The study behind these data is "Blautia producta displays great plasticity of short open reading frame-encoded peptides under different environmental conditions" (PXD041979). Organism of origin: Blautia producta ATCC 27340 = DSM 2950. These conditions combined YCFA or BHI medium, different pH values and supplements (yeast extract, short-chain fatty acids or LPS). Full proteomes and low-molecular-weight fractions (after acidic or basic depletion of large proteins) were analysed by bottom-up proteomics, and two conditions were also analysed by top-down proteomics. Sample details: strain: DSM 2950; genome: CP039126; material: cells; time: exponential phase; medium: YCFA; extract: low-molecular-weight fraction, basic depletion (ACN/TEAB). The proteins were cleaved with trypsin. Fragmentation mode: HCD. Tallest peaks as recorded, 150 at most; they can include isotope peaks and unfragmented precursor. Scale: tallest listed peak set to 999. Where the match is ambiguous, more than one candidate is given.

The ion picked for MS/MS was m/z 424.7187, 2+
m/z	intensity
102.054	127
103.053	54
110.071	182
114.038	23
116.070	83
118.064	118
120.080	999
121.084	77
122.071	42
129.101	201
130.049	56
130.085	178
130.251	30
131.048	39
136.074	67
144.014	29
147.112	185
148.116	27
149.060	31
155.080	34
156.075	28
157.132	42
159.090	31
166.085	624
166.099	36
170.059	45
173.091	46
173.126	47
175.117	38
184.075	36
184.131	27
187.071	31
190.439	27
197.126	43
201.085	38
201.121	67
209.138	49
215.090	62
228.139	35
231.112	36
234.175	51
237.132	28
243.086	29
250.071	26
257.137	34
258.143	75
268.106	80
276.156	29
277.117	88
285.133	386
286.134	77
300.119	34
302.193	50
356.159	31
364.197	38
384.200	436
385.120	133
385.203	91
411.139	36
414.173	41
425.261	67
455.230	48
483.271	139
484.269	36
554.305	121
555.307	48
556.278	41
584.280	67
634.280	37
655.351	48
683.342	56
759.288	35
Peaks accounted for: 166.085 = y1+, 285.133 = b2+, 384.200 = b3+, 483.271 = b4+, 554.305 = b5+, 683.342 = b6+, 277.117 = y2-H2O+, 257.137 = a2+, 655.351 = a6+, 173.091 = internal AE-CO, 201.085 = internal AE, 209.138 = internal HV-CO, 237.132 = internal HV, 102.054 = Imm-E, 110.071 = Imm-H, 120.080 = Imm-F, 121.084 = Imm-F 13C, 286.134 = b2+ 13C, 385.203 = b3+ 13C, 555.307 = b5+ 13C
Sequence: FHVVAEF, probability 90%
Mass error: +0.0 ppm; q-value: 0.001